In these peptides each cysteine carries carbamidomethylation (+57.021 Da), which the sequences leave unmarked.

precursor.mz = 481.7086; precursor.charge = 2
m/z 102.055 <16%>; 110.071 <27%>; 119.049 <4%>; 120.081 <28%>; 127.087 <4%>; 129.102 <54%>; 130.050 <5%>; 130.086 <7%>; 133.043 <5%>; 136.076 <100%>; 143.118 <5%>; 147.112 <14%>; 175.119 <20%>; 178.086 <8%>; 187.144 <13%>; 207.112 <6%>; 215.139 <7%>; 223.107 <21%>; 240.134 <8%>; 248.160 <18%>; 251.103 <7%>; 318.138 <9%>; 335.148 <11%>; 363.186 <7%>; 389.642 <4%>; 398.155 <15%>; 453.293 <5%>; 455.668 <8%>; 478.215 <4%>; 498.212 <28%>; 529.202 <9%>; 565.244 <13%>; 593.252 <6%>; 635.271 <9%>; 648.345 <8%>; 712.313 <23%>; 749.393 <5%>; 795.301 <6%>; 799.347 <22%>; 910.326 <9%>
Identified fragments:
mz,ion
136.08,imm Y
129.10,y1-H2O
120.08,imm F
712.31,y6
799.35,y7
223.11,a2
248.16,y2
147.11,y1
565.24,y5
251.10,b2
130.09,y1-NH3
363.19,y3
478.22,y4
Ranked matches:
- YSFSDDTK | confident
Modified residues: none; Molecular formula: C42H59N9O17; Monoisotopic mass: 961.4029 Da; Cleavages seen: 7 of 7; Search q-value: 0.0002; Source protein: Sorbin and SH3 domain-containing protein 1 (Sorbs1, Q62417); Protein positions: 253-260; Organism: Mus musculus

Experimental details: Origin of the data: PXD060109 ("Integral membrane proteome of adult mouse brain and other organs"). The sample was prepared from Mus musculus. The sample: genotype: wild type; material: bladder; extract: integral membrane fraction (carbonate-extracted); time: adult. Protease used: trypsin.